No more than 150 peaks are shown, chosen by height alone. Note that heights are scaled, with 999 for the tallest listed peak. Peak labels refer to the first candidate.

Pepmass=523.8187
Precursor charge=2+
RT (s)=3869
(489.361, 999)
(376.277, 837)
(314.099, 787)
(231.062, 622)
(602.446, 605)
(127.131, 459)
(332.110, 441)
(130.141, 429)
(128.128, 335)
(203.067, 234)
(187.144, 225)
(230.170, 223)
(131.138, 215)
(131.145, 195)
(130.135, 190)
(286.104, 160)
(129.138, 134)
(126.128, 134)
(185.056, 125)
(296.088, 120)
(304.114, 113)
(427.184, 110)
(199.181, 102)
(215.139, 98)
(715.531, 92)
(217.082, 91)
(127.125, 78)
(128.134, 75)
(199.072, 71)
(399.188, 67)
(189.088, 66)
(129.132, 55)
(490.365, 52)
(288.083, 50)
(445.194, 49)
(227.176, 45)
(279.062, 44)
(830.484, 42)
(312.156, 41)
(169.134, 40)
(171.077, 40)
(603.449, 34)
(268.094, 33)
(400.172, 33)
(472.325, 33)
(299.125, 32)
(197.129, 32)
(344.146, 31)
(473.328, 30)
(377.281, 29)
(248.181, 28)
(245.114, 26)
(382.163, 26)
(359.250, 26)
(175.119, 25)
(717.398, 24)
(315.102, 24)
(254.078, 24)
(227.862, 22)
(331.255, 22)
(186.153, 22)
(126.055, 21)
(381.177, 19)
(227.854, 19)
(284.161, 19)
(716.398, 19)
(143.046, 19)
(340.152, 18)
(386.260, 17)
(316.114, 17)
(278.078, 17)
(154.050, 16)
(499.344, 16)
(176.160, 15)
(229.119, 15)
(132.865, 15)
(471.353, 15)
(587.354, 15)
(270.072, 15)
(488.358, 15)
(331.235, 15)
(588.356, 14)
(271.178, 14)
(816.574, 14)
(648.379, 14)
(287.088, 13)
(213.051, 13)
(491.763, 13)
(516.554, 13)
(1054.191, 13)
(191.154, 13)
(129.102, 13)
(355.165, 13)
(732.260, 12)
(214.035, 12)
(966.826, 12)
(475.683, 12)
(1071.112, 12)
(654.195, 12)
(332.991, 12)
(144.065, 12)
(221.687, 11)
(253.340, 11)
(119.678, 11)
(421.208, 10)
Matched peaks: 376.277 is y1+ +K[TMT6plex], 489.361 is y2+ +L, 602.446 is y3+ +L, 715.531 is y4+ +L, 816.574 is y5+ +T, 231.062 is b2+ +DD, 332.110 is b3+ +T, 445.194 is b4+ +L, 359.250 is y1-NH3+, 471.353 is y2-H2O+, 213.051 is b2-H2O+, 314.099 is b3-H2O+, 427.184 is b4-H2O+, 203.067 is a2+, 304.114 is a3+, 187.144 is TL-CO internal, 189.088 is DT-CO internal, 197.129 is TL-H2O internal, 199.072 is DT-H2O internal, 199.181 is LL-CO internal, 215.139 is TL internal, 217.082 is DT internal, 227.176 is LL internal, 230.170 is intact tag, 126.128 is reporter ion, 127.125 is reporter ion, 127.131 is reporter ion, 128.128 is reporter ion, 128.134 is reporter ion, 129.132 is reporter ion, 129.138 is reporter ion, 130.135 is reporter ion, 130.141 is reporter ion, 131.138 is reporter ion, 131.145 is reporter ion, 315.102 is b3-H2O+ isotope, 377.281 is y1+ isotope, 490.365 is y2+ isotope, 603.449 is y3+ isotope
Best match: DDTLLLK[TMT6plex], 98%
Chemical formula: C44[13C]4H84N9[15N]O15; Monoisotopic mass: 1045.6222 Da; Precursor mass error: +0.6 ppm; Backbone bonds with an ion: 5 of 6; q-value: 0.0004; Source protein: Heat shock protein 60A (Hsp60A, O02649); Position in protein: 349-355; Order not fixed by the main ion series: none

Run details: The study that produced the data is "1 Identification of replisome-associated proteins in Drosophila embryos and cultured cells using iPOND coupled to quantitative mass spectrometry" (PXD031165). Origin (species): Drosophila melanogaster. The proteins underwent trypsin digestion. Fragmentation type: HCD.